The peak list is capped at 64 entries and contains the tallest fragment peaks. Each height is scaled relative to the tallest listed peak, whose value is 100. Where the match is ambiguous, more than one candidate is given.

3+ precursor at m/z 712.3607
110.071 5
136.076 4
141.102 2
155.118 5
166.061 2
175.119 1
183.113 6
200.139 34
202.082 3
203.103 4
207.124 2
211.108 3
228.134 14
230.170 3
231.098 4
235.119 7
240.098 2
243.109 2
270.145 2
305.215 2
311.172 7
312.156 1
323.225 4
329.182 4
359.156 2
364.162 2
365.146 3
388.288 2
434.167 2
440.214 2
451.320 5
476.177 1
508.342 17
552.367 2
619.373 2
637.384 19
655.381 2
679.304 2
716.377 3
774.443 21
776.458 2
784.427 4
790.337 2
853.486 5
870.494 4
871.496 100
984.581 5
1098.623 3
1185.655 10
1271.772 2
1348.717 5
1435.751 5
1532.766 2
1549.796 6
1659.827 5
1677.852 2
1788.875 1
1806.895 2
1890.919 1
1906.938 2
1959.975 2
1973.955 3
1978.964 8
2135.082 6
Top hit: NLTEQNSYSNIPHEGK(+304.21)
How sure: very high
PTMs: a TMTpro tag on K16 | Molecular formula: C85[13C]7H144N24[15N]2O32 | Monoisotopic mass: 2134.0616 Da | Error: -0.6 ppm | Explained intensity: 81% | Cleavages seen: 14 of 15 | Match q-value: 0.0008 | Observed mass: 2134.060 Da
What each peak is: 110.071 [immonium H] | 136.076 [immonium Y] | 200.139 [a2] | 202.082 [int NS] | 203.103 [int TE-CO] | 207.124 [int PH-CO] | 211.108 [b2-NH3] | 228.134 [b2] | 231.098 [int TE] | 235.119 [int PH] | 243.109 [int QN] | 305.215 [tag ion] | 311.172 [b3-H2O] | 312.156 [b3-NH3] | 329.182 [b3] | 359.156 [int TEQ] | 364.162 [int PHE] | 365.146 [int NSY] | 440.214 [b4-H2O] | 451.320 [y1] | 508.342 [y2] | 619.373 [y3-H2O] | 637.384 [y3] | 774.443 [y4] | 853.486 [y5-H2O] | 871.496 [y5] | 984.581 [y6] | 1098.623 [y7] | 1185.655 [y8] | 1348.717 [y9] | 1435.751 [y10] | 1532.766 [y11-NH3] | 1549.796 [y11] | 1677.852 [y12] | 1788.875 [y13-H2O] | 1806.895 [y13] | 1890.919 [y14-NH3] | 2135.082 [precursor]

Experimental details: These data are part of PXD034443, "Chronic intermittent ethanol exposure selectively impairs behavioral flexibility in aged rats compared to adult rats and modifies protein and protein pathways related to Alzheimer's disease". Sample from Rattus norvegicus. Conditions of this sample: material: hippocampus; time: young adult (8 weeks old at start); tmt mix: ethanol gavage and water gavage rats; fraction: 10. Proteolysis: trypsin. Measured on Q Exactive HF.